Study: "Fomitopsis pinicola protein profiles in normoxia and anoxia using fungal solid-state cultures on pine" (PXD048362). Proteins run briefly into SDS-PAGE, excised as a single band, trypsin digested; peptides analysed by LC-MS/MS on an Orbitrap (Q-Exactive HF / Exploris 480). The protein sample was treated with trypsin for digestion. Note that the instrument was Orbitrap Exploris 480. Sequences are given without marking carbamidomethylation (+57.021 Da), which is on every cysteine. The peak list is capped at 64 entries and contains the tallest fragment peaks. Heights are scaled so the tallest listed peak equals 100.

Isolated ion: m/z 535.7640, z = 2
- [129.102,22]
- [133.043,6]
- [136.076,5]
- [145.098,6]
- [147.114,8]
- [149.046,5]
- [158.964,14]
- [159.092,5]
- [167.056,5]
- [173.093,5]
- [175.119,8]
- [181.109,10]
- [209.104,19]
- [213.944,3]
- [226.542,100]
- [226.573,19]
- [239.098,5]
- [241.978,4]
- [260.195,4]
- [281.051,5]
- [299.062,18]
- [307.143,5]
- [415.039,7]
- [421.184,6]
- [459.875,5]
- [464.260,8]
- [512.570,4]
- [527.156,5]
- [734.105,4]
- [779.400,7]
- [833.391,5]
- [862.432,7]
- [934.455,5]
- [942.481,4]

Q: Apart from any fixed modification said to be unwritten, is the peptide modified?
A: No reportable modification.

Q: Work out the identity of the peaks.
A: 129.102 is y(1)-H2O; 133.043 is imm. C(cam); 147.114 is y(1); 159.092 is imm. W; 181.109 is a(2); 209.104 is b(2); 421.184 is y(3); 464.260 is b(5); 862.432 is y(7)

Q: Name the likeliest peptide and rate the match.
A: HAAALWCNK
Assignment confidence: highly likely
Alternatives: none close